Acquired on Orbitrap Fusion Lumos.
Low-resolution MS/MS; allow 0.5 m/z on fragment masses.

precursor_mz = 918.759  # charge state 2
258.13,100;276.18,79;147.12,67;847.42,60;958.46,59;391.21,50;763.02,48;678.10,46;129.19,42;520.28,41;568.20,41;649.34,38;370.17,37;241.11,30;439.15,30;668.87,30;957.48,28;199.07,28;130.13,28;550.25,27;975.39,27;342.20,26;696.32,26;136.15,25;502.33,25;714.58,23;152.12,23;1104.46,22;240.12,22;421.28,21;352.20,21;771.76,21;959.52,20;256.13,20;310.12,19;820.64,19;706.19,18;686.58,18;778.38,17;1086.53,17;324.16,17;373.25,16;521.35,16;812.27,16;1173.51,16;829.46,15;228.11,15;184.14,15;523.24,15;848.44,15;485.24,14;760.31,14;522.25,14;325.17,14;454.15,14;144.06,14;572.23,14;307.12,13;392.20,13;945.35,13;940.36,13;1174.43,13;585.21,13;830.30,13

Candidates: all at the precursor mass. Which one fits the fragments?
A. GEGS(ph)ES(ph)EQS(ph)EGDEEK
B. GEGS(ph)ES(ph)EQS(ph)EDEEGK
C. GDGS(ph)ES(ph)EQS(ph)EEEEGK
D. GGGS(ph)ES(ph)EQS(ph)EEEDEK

GGGS(ph)ES(ph)EQS(ph)EEEDEK, listed as D. Number of matched b and y ions: 5 for A, 3 for B, 2 for C and 7 for D.

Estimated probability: 0.99
Ions assigned: 129.19 y1-H2O+, 144.06 a3+, 147.12 y1+, 241.11 b4-H3PO4+, 258.13 y2-H2O+, 276.18 y2+, 370.17 b5-H3PO4+, 391.21 y3+, 392.20 y3+ M+1, 520.28 y4+, 521.35 y4+ M+1, 649.34 y5+, 760.31 y6-H2O+, 778.38 y6+, 847.42 y7-H3PO4+, 848.44 y7-H3PO4+ M+1, 945.35 y7+, 975.39 y8-H3PO4+, 1104.46 y9-H3PO4+